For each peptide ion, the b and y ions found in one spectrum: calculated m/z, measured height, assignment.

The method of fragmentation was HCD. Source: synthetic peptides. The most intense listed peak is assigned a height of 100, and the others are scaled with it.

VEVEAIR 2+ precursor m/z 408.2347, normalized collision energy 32
175.119 20 y(1)
229.118 42 b(2)
244.645 1 y(4)^2
288.203 4 y(2)
294.179 1 y(5)^2
328.187 1 b(3)
359.240 28 y(3)
488.283 35 y(4)
587.351 100 y(5)
716.394 45 y(6)

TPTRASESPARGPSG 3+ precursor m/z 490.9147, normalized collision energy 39
163.071 1 y(2)
199.108 8 b(2)
228.632 2 b(4)^2
260.124 7 y(3)
264.150 1 b(5)^2
307.666 13 b(6)^2
317.146 7 y(4)
321.172 37 y(7)^2
364.688 2 y(8)^2
372.188 3 b(7)^2
415.704 1 b(8)^2
473.247 11 y(5)
544.284 43 y(6)
577.799 6 b(11)^2
586.294 6 y(12)^2
606.310 5 b(12)^2
614.326 14 b(6)
636.818 39 y(13)^2
641.337 100 y(7)
654.836 1 b(13)^2
685.345 57 y(14)^2
698.352 3 b(14)^2
728.369 23 y(8)
743.368 17 b(7)
830.400 5 b(8)
857.411 3 y(9)
944.443 4 y(10)
1015.480 6 y(11)

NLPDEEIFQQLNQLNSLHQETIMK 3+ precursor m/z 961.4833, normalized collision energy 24
228.134 18 b(2)
278.153 3 y(2)
325.187 3 b(3)
492.285 2 y(4)
698.299 3 b(6)
721.377 3 y(12)^2
811.383 3 b(7)
834.941 9 y(14)^2
886.445 100 y(7)
898.970 8 y(15)^2
962.999 15 y(16)^2
1036.533 27 y(17)^2
1086.561 3 y(9)
1093.075 9 y(18)^2
1157.597 6 y(19)^2
1200.604 5 y(10)
1214.569 3 b(10)
1222.118 6 y(20)^2
1279.631 6 y(21)^2
1328.158 90 y(22)^2
1384.700 2 y(23)^2
1555.790 3 y(13)

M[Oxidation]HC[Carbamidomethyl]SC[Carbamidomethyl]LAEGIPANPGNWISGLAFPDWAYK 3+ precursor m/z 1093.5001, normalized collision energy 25
147.113 7 y(1)
284.150 3 y(4)^2
310.176 6 y(2)
381.213 7 y(3)
531.694 12 b(9)^2
567.293 4 y(4)
682.320 3 y(5)
779.372 58 y(6)
805.279 6 b(6)
834.414 6 y(14)^2
911.452 30 y(16)^2
926.441 33 y(7)
956.400 13 b(17)^2
968.473 10 y(17)^2
997.478 29 y(8)
1005.359 14 b(8)
1052.518 47 y(19)^2
1062.380 12 b(9)
1110.562 11 y(9)
1167.583 19 y(10)
1175.464 100 b(10)
1254.615 52 y(11)
1343.554 6 b(12)
1367.699 20 y(12)
1457.597 19 b(13)

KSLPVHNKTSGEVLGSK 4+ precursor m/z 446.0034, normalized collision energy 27
147.113 21 y(1)
202.629 16 y(4)^2
216.134 7 b(2)
234.145 15 y(2)
252.163 8 y(5)^2
291.166 93 y(3)
329.218 11 b(3)
331.703 8 b(6)^2
404.250 100 y(4)
419.558 26 y(12)^3
426.271 5 b(4)
426.898 14 b(12)^3
439.235 7 y(9)^2
452.581 2 y(13)^3
459.921 13 b(13)^3
484.932 62 y(14)^3
503.319 39 y(5)
522.626 11 y(15)^3
525.340 9 b(5)
545.634 4 b(16)^3
551.637 21 y(16)^3
560.304 19 y(11)^2
575.322 4 b(11)^2
639.844 55 b(12)^2
678.367 10 y(13)^2
689.378 38 b(13)^2
689.383 38 y(7)
726.894 49 y(14)^2
774.431 3 b(15)^2
776.415 16 y(8)
877.463 12 y(9)

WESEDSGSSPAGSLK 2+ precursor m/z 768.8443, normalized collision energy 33
147.113 21 y(1)
316.129 49 b(2)
347.229 10 y(3)
403.161 20 b(3)
404.250 29 y(4)
572.340 77 y(6)
659.372 28 y(7)
746.404 20 y(8)
803.426 47 y(9)
890.458 51 y(10)
1005.485 45 y(11)
1134.527 16 y(12)
1221.559 100 y(13)
1350.602 17 y(14)

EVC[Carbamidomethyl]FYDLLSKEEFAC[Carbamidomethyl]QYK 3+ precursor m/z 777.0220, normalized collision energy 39
147.113 90 y(1)
229.118 95 b(2)
310.176 96 y(2)
389.149 32 b(3)
438.235 36 y(3)
536.217 11 b(4)
598.265 100 y(4)
645.295 13 y(10)^2
669.302 76 y(5)
699.281 11 b(5)
701.837 9 y(11)^2
816.371 84 y(6)
945.413 51 y(7)
946.416 23 b(15)^2
1074.456 59 y(8)
1202.551 32 y(9)
1289.583 75 y(10)
1402.667 28 y(11)

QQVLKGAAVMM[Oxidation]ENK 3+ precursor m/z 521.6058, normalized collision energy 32
131.081 3 y(2)^2
147.113 21 y(1)
257.124 12 b(2)
261.156 30 y(2)
334.641 10 y(5)^2
356.193 4 b(3)
384.175 3 y(6)^2
390.198 11 y(3)
469.277 3 b(4)
537.234 42 y(4)
547.770 27 y(10)^2
653.846 13 y(12)^2
668.274 100 y(5)
767.343 29 y(6)
838.380 20 y(7)
909.417 3 y(8)
966.438 24 y(9)

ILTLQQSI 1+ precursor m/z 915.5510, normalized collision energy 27
132.102 5 y(1)
219.134 31 y(2)
227.175 44 b(2)
328.223 100 b(3)
347.193 42 y(3)
441.307 36 b(4)
475.251 57 y(4)
569.366 70 b(5)
588.335 22 y(5)
689.383 25 y(6)
697.424 65 b(6)
784.456 35 b(7)
802.467 4 y(7)

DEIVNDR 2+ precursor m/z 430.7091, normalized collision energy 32
175.119 34 y(1)
245.077 57 b(2)
252.132 1 y(4)^2
290.146 5 y(2)
358.161 5 b(3)
404.189 40 y(3)
503.257 100 y(4)
616.341 74 y(5)

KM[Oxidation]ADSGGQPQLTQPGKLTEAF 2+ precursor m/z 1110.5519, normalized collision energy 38
166.086 17 y(1)
237.123 17 y(2)
276.138 17 b(2)
347.175 10 b(3)
462.202 30 b(4)
467.214 9 y(4)
508.727 4 b(10)^2
549.234 7 b(5)
606.255 6 b(6)
663.277 17 b(7)
708.393 16 y(6)
715.388 8 y(13)^2
765.414 10 y(7)
791.335 60 b(8)
836.439 4 y(16)^2
862.467 100 y(8)
888.388 5 b(9)
1016.447 9 b(10)
1091.573 5 y(10)
1204.657 4 y(11)
1230.578 5 b(12)
1358.637 4 b(13)